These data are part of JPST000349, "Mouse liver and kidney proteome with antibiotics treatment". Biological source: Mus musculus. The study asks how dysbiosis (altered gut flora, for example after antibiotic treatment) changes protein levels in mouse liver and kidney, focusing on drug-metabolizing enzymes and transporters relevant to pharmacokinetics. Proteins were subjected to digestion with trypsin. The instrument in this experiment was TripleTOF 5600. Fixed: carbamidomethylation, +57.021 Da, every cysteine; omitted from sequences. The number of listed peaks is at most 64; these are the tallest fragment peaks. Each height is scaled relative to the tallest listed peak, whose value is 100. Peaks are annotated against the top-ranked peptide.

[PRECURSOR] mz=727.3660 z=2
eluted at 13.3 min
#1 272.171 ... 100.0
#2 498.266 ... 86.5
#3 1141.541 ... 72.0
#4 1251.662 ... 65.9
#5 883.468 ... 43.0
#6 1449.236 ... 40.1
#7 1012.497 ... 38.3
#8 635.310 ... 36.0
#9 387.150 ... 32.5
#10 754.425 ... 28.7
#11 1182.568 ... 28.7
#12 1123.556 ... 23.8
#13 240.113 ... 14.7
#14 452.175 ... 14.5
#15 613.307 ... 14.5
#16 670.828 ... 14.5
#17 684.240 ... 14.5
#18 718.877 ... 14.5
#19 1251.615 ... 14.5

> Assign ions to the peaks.
272.171 [y2+ +PR], 498.266 [y4+ +PE], 754.425 [y6+ +QK], 883.468 [y7+ +E], 1012.497 [y8+ +E], 1141.541 [y9+ +E], 635.310 [y10++ +Q], 670.828 [y11++ +A], 1182.568 [b10+], 1123.556 [y9-H2O+], 1251.615 [y10-H2O+], 387.150 [QEE internal]

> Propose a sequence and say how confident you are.
1. LAQEEEQKPEPR (confident, 99%)

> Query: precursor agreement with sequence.
With a calculated m/z of 727.3677, the error comes to -2.4 ppm.

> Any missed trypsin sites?
None.

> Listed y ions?
y2, y4, y6, y7, y8, y9, y10 and y11.

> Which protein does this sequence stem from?
Sodium-dependent phosphate transport protein 2A (Slc34a1, Q60825), residues 78 to 89.